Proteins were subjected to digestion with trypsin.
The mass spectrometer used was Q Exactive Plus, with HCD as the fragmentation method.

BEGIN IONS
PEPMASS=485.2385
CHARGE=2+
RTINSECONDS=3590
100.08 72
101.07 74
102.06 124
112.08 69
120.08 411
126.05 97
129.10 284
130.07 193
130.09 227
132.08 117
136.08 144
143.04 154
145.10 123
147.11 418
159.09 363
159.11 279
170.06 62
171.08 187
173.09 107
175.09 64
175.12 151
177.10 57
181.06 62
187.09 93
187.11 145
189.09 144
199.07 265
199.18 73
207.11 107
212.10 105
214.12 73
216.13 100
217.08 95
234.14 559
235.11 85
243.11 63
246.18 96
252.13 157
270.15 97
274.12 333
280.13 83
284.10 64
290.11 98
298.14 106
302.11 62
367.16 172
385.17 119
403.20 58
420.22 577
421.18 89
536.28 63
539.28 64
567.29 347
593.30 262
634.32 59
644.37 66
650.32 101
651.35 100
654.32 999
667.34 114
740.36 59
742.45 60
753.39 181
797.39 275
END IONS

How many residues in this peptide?
8 residues long.

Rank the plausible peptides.
ESVSFWSK
Est. probability: 99%

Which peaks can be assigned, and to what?
a1 102.06, immonium F 120.08, y1-H2O 129.10, y1-NH3 130.09, y1 147.11, immonium W 159.09, internal SV-CO 159.11, internal SV 187.11, a2 189.09, b2-H2O 199.07, internal SF-CO 207.11, y2-H2O 216.13, b2 217.08, y2 234.14, internal SF 235.11, internal WS 274.12, b3-H2O 298.14, b4-H2O 385.17, y3-NH3 403.20, y3 420.22, y4 567.29, y5 654.32, y6 753.39

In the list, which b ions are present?
b2.

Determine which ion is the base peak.
m/z 654.32 = y5; the last 5 residues (SFWSK), charge 1+.

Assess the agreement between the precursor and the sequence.
The theoretical m/z is 485.2374, which gives an error of +2.2 ppm.